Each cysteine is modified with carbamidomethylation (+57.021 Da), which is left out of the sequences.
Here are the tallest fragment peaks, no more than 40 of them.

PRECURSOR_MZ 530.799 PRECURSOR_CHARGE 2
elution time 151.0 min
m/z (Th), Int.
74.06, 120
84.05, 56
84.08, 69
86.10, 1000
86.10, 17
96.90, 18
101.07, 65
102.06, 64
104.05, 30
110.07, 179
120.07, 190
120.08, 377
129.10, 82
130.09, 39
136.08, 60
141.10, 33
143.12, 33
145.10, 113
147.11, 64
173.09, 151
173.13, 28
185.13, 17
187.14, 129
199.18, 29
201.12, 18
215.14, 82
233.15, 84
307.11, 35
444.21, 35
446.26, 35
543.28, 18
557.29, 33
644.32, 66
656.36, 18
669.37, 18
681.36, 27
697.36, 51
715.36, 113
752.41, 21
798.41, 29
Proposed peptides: {"TAVDSGIALLT": 0.99}
PTMs: none | Molecular formula: C46H81N11O17 | Explained intensity: 56% | Bonds covered: 5 of 10 | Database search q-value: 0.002 | Source protein: Carbamoyl-phosphate synthase [ammonia], mitochondrial (Cps1, Q8C196) | Protein positions: 1455-1465 | Measured neutral mass: 1059.583 Da | Order taken from the database: T1-A2, V3-I7
Annotation:
120.07,y1
233.15,y2
173.09,b2
644.32,b7
715.36,b8
102.06,y1-H2O
215.14,y2-H2O
697.36,b8-H2O
74.06,a1
145.10,a2
185.13,internal IA
86.10,Imm-L/I

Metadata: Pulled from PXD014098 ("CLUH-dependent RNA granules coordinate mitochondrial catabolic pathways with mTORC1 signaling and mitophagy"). Organism(s): Mus musculus. Conditions of this sample: material: primary hepatocytes; genotype: liver-specific Cluh knockout. Proteins were subjected to digestion with trypsin. Acquired on Q Exactive with HCD.